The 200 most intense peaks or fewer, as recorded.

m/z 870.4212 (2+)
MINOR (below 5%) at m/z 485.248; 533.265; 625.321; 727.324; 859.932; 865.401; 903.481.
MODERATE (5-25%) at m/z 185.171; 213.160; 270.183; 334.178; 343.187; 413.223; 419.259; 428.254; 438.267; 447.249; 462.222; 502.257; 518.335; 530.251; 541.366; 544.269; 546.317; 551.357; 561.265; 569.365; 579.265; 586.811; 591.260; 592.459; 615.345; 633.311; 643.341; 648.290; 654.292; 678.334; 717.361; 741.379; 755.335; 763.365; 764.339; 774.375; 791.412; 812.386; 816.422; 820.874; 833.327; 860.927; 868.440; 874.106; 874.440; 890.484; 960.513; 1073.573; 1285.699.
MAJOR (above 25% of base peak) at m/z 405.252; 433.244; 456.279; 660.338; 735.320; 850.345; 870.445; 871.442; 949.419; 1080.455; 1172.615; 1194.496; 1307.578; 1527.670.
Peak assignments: b2 = 213.16; b3 = 270.18; int IGY = 334.18; a4 = 405.25; b4 = 433.24; y4 = 462.22; y5 = 591.26; b6-NH3 = 643.34; y6 = 648.29; y12²⁺ = 654.29; y13-NH3²⁺ = 727.32; y7 = 735.32; y14-H2O²⁺ = 755.34; y14²⁺ = 764.34; b7-NH3 = 774.38; b7 = 791.41; y15²⁺ = 820.87; y8-NH3 = 833.33; y8 = 850.35; b8 = 890.48; y9 = 949.42; y10 = 1080.46; y11 = 1194.50; y12 = 1307.58; y14 = 1527.67
Best hit: VIGYLNMVDSGEEDAK
ID confidence: secure
Formula: C74H118N18O28S; Calculated monoisotopic mass: 1738.8084 Da; Precursor mass error: +11.2 ppm; Backbone bonds with an ion: 12 of 15; Neutral mass: 1738.828 Da

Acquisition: The protease used was trypsin.